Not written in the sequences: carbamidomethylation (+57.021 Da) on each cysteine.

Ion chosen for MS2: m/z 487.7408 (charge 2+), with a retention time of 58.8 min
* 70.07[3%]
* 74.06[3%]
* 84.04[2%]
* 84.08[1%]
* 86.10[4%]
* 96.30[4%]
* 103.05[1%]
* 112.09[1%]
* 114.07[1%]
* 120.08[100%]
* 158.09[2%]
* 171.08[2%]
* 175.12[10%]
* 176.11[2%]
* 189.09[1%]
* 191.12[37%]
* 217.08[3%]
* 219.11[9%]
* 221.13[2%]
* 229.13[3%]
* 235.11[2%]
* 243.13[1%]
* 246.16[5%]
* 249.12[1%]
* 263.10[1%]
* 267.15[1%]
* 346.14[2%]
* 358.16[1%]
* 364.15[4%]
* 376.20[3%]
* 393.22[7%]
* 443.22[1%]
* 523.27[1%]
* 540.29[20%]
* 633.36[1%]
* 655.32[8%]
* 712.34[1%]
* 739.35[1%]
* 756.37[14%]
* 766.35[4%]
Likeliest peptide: AFTDFFAR
Chance of being right: 0.99
PTMs: none | Formula: C47H63N11O12 | Theoretical neutral mass: 973.4658 Da | Precursor error: +1.3 ppm | Matched intensity: 89% | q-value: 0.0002 | From protein: Acyl-[acyl-carrier-protein]--UDP-N-acetylglucosamine O-acyltransferase (lpxA, Q8X8X8) | Location: 248-255 | Protein's organism: Escherichia coli | Precursor neutral mass: 973.467 Da
Ions assigned: 120.08 [immonium F], 191.12 [a2], 540.29 [y4], 756.37 [y6], 175.12 [y1], 219.11 [b2], 655.32 [y5], 393.22 [y3], 246.16 [y2], 364.15 [FTD internal], 376.20 [y3-NH3], 229.13 [y2-NH3], 217.08 [TD internal], 74.06 [immonium T], 235.11 [DF-CO internal], 221.13 [FT-CO internal], 346.14 [FTD-H2O internal], 158.09 [y1-NH3], 263.10 [DF internal], 739.35 [y6-NH3], 443.22 [y7-H2O++], 112.09 [immonium R-NH3], 189.09 [TD-CO internal], 523.27 [y4-NH3], 249.12 [FT internal]

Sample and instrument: Derived from Escherichia coli. Digestion of the proteins employed trypsin. The fragmentation method was HCD, and the measurements were made on Q Exactive.